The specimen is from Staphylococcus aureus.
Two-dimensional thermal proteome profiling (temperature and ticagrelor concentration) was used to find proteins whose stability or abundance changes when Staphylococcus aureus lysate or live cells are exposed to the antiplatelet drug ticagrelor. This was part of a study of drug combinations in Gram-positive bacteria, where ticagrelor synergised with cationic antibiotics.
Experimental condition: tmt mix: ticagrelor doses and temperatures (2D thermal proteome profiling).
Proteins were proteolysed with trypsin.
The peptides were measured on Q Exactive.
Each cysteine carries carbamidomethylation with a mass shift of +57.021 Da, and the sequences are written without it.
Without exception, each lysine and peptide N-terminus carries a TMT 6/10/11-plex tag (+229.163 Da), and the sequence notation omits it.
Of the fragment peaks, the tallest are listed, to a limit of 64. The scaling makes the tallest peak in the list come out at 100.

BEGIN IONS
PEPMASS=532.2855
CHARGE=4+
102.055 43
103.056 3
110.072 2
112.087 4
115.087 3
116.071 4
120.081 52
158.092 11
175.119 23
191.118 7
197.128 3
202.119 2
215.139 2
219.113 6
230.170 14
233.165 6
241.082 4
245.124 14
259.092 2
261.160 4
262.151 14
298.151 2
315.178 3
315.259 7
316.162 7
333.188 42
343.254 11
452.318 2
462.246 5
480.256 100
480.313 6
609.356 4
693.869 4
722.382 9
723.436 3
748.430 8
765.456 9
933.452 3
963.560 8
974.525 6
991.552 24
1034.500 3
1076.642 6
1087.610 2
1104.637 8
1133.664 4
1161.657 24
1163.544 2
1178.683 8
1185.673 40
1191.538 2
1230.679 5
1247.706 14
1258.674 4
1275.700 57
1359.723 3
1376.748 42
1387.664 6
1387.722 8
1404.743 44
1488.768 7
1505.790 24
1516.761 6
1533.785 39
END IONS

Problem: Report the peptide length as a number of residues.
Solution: 16 amino acid residues.

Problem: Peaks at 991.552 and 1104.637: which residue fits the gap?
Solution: The spacing of 113.085 matches leucine or isoleucine (L/I), whose residue mass is 113.084.

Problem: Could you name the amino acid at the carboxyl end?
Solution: Arginine (R)

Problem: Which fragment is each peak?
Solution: y4 480.256, b9 1275.700, immonium F 120.081, b10 1404.743, immonium E 102.055, a10 1376.748, y3 333.188, b11 1533.785, a11 1505.790, b6 991.552, b8 1161.657, y1 175.119, a9 1247.706, y2 262.151, y2-NH3 245.124, whole tag 230.170, b1 343.254, y1-NH3 158.092, y6 722.382, b4 765.456, a6 963.560, b10-NH3 1387.722, b4-NH3 748.430, b7 1104.637, y3-NH3 316.162, internal FA-CO 191.118, a1 315.259, b6-NH3 974.525, a7 1076.642, b2 480.313, b11-NH3 1516.761, internal FA 219.113, internal IF-CO 233.165, y4-H2O 462.246, a8 1133.664, b3 609.356, internal IF 261.160, internal EE-H2O 241.082, b10-H2O 2+ 693.869, b9-NH3 1258.674, immonium R-NH3 112.087, y3-H2O 315.178, a2 452.318, b7-NH3 1087.610, immonium H 110.072, internal EE 259.092

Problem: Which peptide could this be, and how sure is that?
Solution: IHERPELGNEEIFASR [0.99]

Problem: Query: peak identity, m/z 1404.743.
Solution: m/z 1404.743 is b10: the first 10 residues (IHERPELGNE), charge 1+.